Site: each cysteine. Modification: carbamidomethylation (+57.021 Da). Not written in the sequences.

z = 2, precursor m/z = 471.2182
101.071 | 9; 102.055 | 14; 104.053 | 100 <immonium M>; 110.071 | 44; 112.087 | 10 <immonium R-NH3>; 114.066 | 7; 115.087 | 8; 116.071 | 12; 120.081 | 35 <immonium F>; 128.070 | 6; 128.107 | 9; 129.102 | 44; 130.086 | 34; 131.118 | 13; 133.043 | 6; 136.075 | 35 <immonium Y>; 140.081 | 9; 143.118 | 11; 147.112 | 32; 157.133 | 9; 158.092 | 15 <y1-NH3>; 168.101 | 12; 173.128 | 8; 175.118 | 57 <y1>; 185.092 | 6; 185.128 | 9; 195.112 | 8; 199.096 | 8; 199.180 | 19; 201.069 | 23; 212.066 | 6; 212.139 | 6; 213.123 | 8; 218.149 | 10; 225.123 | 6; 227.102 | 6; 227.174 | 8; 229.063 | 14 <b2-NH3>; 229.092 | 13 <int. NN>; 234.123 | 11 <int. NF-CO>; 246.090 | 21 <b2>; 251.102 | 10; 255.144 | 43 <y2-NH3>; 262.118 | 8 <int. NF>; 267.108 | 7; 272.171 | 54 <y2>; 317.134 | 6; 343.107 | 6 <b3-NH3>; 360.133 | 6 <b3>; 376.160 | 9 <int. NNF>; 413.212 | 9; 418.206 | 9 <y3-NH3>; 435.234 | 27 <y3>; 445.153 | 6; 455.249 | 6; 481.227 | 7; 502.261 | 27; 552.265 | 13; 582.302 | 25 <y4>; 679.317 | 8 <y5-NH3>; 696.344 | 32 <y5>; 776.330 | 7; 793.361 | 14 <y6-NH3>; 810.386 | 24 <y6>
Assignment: MNNFYPR
How sure: 99%
Runners-up: none in contention
Modified residues: none | Elemental formula: C42H60N12O11S | Calculated mass: 940.4225 Da | Error: -0.7 ppm | Observed mass: 940.422 Da | Termini: one end was not made by the enzyme

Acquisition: Sample source (organism): Rattus norvegicus. The peptides come from proteins digested with trypsin.